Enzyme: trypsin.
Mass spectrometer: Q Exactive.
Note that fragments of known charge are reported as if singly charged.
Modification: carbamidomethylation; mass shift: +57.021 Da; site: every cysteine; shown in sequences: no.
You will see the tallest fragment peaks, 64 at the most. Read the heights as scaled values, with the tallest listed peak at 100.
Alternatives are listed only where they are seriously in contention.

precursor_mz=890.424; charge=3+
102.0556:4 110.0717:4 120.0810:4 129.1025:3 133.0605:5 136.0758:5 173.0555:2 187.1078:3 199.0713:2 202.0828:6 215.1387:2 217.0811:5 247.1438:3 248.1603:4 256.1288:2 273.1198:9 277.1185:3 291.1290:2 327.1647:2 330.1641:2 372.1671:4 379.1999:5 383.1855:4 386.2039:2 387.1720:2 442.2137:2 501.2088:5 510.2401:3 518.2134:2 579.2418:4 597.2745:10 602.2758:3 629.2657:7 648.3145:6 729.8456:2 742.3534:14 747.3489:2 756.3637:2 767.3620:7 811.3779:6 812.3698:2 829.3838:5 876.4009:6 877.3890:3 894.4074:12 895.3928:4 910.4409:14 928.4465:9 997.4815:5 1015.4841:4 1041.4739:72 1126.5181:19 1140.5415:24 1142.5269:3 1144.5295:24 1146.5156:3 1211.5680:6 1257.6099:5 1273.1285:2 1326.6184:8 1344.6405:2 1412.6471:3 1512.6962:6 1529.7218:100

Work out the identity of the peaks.
mz,ion
248.16,y(2)+ +TK
379.20,y(3)+ +M
510.24,y(4)+ +M
597.27,y(5)+ +S
383.19,y(7)++ +PA
894.41,y(8)+ +E
1041.47,y(9)+ +F
1140.54,y(10)+ +V
1211.57,y(11)+ +A
1412.65,y(13)+ +SN
372.17,b(3)+ +AYH
501.21,b(4)+ +E
629.27,b(5)+ +Q
742.35,b(6)+ +L
829.38,b(7)+ +S
928.45,b(8)+ +V
1015.48,b(9)+ +S
1144.53,b(10)+ +E
1257.61,b(11)+ +I
1344.64,b(12)+ +S
729.85,b(13)++ +N
1529.72,b(14)+ +A
129.10,y(1)-H2O+
747.35,y(7)-H2O+
876.40,y(8)-H2O+
811.38,b(7)-H2O+
910.44,b(8)-H2O+
997.48,b(9)-H2O+
1126.52,b(10)-H2O+
1326.62,b(12)-H2O+
1512.70,b(14)-NH3+
756.36,b(14)-H2O++
187.11,SV internal
199.07,SE-H2O internal
202.08,SN internal
217.08,SE internal
247.14,VF internal
256.13,PAS internal
273.12,SNA internal
277.12,FE internal
330.16,SEI internal
386.20,ISNA internal
387.17,PASM internal
518.21,PASMM internal
102.06,Imm-E
110.07,Imm-H
120.08,Imm-F
136.08,Imm-Y

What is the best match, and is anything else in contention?
AYHEQLSVSEISNAVFEPASMMTK
Confidence in the match: almost certain

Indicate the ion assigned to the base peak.
m/z 1529.7218 is identified as b(14)+, representing the first 14 residues (AYHEQLSVSEISNA), charge 1+.

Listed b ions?
b3, b4, b5, b6, b7, b8, b9, b10, b11, b12, b13 and b14.